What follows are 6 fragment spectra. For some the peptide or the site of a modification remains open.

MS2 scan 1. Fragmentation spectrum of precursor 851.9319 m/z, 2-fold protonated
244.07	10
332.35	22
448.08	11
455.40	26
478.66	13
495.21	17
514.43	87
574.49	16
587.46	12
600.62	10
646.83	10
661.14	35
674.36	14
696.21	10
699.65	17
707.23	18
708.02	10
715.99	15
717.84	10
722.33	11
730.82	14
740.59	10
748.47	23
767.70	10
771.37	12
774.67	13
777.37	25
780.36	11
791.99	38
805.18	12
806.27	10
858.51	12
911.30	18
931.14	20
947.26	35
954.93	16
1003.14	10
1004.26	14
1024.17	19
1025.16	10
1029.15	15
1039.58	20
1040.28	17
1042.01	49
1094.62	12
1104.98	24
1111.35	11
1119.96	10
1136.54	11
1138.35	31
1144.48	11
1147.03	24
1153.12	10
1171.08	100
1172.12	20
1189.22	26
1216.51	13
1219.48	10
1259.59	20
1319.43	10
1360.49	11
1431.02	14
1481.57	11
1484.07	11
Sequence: (+57.02)-TLATGYQYSFPELR, likely, 70%
Fragment ions: 244.07 (a(2)) | 514.43 (y(4)) | 661.14 (y(5)) | 748.47 (y(6)) | 791.99 (b(7)) | 911.30 (y(7)) | 1039.58 (y(8)) | 1189.22 (b(10)) | 1259.59 (y(10)) | 1360.49 (y(11))

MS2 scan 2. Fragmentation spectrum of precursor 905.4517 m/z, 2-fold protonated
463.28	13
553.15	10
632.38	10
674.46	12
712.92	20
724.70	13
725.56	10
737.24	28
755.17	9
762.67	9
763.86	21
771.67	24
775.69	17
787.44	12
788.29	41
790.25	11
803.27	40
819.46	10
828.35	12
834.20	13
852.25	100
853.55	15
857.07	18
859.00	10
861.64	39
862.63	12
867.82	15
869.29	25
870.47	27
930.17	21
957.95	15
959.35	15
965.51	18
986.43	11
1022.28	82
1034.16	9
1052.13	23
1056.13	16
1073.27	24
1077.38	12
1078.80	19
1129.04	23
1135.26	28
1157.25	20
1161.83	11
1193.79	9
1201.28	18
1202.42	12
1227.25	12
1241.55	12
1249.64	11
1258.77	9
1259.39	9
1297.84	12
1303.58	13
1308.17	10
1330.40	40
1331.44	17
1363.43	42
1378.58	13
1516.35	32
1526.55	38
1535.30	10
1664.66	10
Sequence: (+57.02)-IIYNNLGIDEGAWM(+15.99)K, likely, 70%
Fragment ions: 737.24 (y(6)) | 763.86 (y(13)²⁺) | 788.29 (b(6)) | 828.35 (b(7)-NH3) | 834.20 (y(7)-H2O) | 852.25 (y(7)) | 965.51 (y(8)) | 1022.28 (y(9)) | 1073.27 (b(9)) | 1135.26 (y(10)) | 1241.55 (b(11)-H2O) | 1249.64 (y(11)) | 1259.39 (b(11)) | 1330.40 (b(12)) | 1331.44 (b(12) iso1) | 1363.43 (y(12)) | 1516.35 (b(13)) | 1526.55 (y(13))

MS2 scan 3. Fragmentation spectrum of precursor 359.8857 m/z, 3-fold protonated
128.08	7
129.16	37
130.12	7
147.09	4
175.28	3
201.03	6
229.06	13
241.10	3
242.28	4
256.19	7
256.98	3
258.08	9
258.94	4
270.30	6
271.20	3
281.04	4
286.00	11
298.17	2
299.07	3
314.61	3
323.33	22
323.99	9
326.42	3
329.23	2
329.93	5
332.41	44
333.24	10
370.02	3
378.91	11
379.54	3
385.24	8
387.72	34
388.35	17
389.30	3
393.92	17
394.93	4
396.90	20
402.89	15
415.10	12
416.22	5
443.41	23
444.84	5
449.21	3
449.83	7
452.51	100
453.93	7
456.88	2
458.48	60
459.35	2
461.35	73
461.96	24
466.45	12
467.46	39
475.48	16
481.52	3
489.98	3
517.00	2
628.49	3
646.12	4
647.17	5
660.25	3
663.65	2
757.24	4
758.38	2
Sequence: (+57.02)-VEEFKLKK, likely, 75%
Fragment ions: 129.16 (a(1) or y(1)-H2O) | 147.09 (y(1)) | 258.08 (a(2) or y(2)-NH3) | 286.00 (b(2)) | 332.41 (y(5)²⁺) | 388.35 (y(3)) | 389.30 (y(3) iso1) | 396.90 (y(6)²⁺) | 415.10 (b(3)) | 461.35 (y(7)²⁺) | 466.45 (b(7)²⁺)

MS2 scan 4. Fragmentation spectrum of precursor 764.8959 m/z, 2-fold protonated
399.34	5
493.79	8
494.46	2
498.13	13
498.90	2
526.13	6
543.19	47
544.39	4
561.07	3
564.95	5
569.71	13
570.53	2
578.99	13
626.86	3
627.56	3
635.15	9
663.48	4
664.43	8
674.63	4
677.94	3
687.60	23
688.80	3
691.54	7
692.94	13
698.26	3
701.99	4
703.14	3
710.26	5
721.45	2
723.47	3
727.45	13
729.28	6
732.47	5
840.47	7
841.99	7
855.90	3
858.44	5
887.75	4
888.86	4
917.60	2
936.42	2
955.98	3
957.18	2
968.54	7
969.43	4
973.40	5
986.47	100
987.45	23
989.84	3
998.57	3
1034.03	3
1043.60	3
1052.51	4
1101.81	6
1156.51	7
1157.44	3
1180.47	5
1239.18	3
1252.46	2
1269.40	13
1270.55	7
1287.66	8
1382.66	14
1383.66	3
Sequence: (+57.02)-SPWDPSDRSALLK, likely, 70%
Fragment ions: 543.19 (b(4)) | 569.71 (b(10)-H2O²⁺) | 578.99 (b(10)²⁺) | 635.15 (b(11)²⁺ or y(11)-H2O²⁺) | 687.60 (y(6)) | 688.80 (y(6) iso1) | 692.94 (y(12)²⁺) | 727.45 (b(6)) | 968.54 (y(9)-H2O) | 986.47 (y(9)) | 987.45 (y(9) iso1) | 998.57 (b(8)) | 1156.51 (b(10)) | 1157.44 (b(10) iso1) | 1252.46 (b(11)-NH3) | 1269.40 (b(11)) | 1287.66 (y(11)) | 1382.66 (b(12)) | 1383.66 (b(12) iso1)

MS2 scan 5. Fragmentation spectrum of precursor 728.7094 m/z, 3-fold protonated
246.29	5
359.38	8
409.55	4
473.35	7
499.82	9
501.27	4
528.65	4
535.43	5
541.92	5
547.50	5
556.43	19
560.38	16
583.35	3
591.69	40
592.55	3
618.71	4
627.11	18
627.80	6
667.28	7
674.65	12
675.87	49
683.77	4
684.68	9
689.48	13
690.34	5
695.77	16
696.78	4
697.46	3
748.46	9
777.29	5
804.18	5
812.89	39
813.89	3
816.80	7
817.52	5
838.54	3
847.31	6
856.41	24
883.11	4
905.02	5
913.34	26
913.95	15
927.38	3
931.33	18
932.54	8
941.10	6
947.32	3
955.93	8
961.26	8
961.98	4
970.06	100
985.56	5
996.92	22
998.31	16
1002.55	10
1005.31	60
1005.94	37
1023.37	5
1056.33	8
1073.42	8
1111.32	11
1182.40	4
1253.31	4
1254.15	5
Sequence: (+57.02)-AKAEAAEQAALAANQESNIAR, possible, 50%; AKAEAAE(+57.02)QAALAANQESNIAR, unlikely, 10%; AKAE(+57.02)AAEQAALAANQESNIAR, unlikely, 5%
The doubt is over which residue is modified.
Fragment ions, assuming the first: 246.29 (y(2)) | 359.38 (y(3)) | 473.35 (y(4)) | 499.82 (b(10)²⁺) | 556.43 (b(11)²⁺) | 560.38 (y(5)) | 591.69 (b(12)²⁺) | 627.11 (b(13)²⁺) | 684.68 (b(14)²⁺) | 689.48 (y(6)) | 690.34 (y(6) iso1) | 748.46 (b(15)²⁺) | 812.89 (b(16)²⁺) | 817.52 (y(7)) | 856.41 (b(8) or b(17)²⁺) | 913.34 (b(18)²⁺ or y(8)-H2O) | 927.38 (b(9)) | 931.33 (y(8)) | 970.06 (b(19)²⁺) | 985.56 (y(9)-NH3) | 996.92 (b(20)-H2O²⁺ or b(20)-NH3²⁺) | 998.31 (b(10)) | 1002.55 (y(9)) | 1005.31 (b(20)²⁺) | 1073.42 (y(10))

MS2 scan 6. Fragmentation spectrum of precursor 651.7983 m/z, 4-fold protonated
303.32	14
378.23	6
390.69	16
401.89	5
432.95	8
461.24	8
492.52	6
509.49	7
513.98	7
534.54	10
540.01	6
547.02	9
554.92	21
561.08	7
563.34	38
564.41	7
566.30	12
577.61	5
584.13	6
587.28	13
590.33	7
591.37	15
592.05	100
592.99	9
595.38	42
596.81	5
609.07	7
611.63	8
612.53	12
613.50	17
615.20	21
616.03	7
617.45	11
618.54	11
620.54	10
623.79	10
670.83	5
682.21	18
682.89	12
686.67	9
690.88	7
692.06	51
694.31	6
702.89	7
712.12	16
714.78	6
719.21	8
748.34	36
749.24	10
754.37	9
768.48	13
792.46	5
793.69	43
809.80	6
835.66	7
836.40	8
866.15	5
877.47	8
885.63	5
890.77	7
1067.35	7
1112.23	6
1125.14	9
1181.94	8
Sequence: no confident match

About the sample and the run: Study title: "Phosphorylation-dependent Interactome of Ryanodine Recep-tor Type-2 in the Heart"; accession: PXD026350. The biological material was derived from Mus musculus. Experimental condition: material: heart ventricle lysate. The enzyme used for digestion was trypsin. MS instrument: LTQ Orbitrap Discovery | fragmentation: CID. Fragment masses are of low resolution, good to about 0.5 m/z.